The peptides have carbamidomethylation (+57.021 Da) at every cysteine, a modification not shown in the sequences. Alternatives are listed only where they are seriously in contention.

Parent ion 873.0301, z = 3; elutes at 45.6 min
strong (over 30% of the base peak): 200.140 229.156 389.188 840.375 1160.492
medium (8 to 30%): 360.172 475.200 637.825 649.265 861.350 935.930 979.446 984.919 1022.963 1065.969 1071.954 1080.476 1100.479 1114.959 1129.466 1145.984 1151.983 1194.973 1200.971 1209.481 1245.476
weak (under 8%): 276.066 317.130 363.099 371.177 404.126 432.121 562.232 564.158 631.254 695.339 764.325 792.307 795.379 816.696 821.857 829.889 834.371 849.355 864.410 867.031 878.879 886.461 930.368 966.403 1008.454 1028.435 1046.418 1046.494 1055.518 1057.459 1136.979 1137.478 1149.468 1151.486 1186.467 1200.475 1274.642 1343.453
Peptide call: AKCDSSPDS[Phospho]AEDVRKVCQDCPL
Posterior probability: 99%
Also possible: none
Modified residues: phosphorylation on S9; Chemical formula: C100H166N31O43PS3; Error: +1.1 ppm; Protein: Alpha-2-HS-glycoprotein (AHSG, P02765); Residues: 130-151; Neutral mass: 2616.068 Da
Marked peaks: 200.140 b2 | 229.156 y2 | 276.066 int(CD) | 360.172 b3 | 363.099 int(CDS) | 371.177 y3-H2O | 389.188 y3 | 404.126 int(CQD) | 475.200 b4 | 562.232 b5 | 564.158 int(CQDC) | 631.254 b6-H2O | 637.825 y10^2 | 649.265 b6 | 695.339 y11^2 | 792.307 y6 | 795.379 y13^2 | 829.889 y14-H3PO4^2 | 840.375 prec-H3PO4^3 | 849.355 y21^3 | 861.350 b8 | 864.410 b16-H3PO4^2 | 867.031 prec-H2O^3 | 878.879 y14^2 | 930.368 b9-H3PO4 | 935.930 y16-H3PO4^2 | 979.446 y17-H3PO4^2 | 984.919 y16^2 | 1008.454 b18-H3PO4^2 | 1022.963 y18-H3PO4^2 | 1028.435 y17^2 | 1065.969 b19-H3PO4^2 | 1071.954 y18^2 | 1080.476 y19-H3PO4^2 | 1114.959 b19^2 | 1129.466 y19^2 | 1145.984 b20-H3PO4^2 | 1160.492 y20-H3PO4^2 | 1186.467 b20-NH3^2 | 1194.973 b20^2 | 1200.475 y20-H2O^2 | 1200.971 y20-NH3^2 | 1209.481 y20^2 | 1245.476 b12-H3PO4 | 1274.642 y10 | 1343.453 b12

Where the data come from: In terms of species, the sample is from Homo sapiens. Digestion of the proteins employed chymotrypsin. Fragmentation = HCD.